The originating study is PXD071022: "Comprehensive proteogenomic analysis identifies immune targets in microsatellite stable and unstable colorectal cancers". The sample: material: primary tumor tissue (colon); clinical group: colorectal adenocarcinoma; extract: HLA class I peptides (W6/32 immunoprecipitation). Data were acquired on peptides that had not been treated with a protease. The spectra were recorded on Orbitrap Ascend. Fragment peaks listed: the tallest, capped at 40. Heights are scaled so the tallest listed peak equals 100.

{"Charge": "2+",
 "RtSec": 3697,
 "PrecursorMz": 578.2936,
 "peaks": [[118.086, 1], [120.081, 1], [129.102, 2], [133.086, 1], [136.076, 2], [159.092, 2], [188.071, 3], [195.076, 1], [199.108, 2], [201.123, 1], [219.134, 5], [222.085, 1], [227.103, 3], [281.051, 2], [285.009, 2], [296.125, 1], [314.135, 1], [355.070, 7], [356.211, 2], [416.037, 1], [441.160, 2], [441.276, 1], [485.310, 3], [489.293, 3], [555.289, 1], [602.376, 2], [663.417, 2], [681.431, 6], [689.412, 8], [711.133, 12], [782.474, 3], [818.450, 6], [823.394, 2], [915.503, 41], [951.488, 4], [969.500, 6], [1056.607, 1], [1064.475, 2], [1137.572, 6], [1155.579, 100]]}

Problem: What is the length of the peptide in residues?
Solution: Length: 9 residues.

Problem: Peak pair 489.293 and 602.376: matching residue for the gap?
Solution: The separation is 113.083, consistent with leucine or isoleucine (L/I) at residue mass 113.084.

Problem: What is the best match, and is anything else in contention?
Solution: [-17.0265]-QEPESIRKW
How sure: almost certain, 99%

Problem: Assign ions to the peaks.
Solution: W immonium at 159.09, int. PES-H2O at 296.13, int. PES at 314.14, y3 at 489.29, y4 at 602.38, y5 at 689.41, y6 at 818.45, b7 at 823.39, y7 at 915.50, b8 at 951.49, parent at 1155.58

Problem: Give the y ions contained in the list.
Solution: y3, y4, y5, y6 and y7.